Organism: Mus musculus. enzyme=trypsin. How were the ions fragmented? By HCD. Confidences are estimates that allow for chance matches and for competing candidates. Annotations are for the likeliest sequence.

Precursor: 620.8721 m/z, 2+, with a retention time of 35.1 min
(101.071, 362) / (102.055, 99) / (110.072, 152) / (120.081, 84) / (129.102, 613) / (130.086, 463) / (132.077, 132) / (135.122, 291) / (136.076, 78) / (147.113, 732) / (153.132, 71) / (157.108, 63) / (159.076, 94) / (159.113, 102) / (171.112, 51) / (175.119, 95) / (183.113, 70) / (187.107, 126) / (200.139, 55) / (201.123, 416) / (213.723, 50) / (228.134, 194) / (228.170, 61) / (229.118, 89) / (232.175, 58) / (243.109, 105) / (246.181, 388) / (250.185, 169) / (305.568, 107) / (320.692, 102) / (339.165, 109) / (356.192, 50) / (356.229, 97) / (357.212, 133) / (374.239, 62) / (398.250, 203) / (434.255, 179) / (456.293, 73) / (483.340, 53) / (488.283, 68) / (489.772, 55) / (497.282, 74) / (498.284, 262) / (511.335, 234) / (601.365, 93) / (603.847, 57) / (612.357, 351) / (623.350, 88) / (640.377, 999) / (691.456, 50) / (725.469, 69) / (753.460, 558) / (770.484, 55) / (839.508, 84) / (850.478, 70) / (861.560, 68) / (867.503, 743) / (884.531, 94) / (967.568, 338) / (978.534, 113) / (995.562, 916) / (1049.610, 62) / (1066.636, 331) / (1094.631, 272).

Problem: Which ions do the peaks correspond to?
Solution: 101.071 is immonium Q | 102.055 is immonium E | 129.102 is y1-H2O | 130.086 is y1-NH3 | 147.113 is y1 | 200.139 is int LN-CO | 228.134 is int LN | 228.170 is y2-H2O | 243.109 is int NQ | 246.181 is y2 | 320.692 is b5++ | 356.192 is int LNQ | 356.229 is y3-H2O | 357.212 is y3-NH3 | 374.239 is y3 | 398.250 is b3 | 434.255 is b7++ | 483.340 is a4 | 488.283 is y4 | 489.772 is b8-NH3++ | 498.284 is b8++ | 511.335 is b4 | 601.365 is y5 | 612.357 is precursor-NH3++ | 623.350 is b5-NH3 | 640.377 is b5 | 725.469 is a6 | 753.460 is b6 | 839.508 is a7 | 850.478 is b7-NH3 | 867.503 is b7 | 967.568 is a8 | 978.534 is b8-NH3 | 995.562 is b8 | 1066.636 is a9 | 1094.631 is b9

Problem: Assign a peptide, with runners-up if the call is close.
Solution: RIQLELNQVK
Estimated probability: 99%

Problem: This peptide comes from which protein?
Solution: Myosin-2 (Myh2, G3UW82), residues 1567 to 1576 (not unique: other genes encoding it, 3).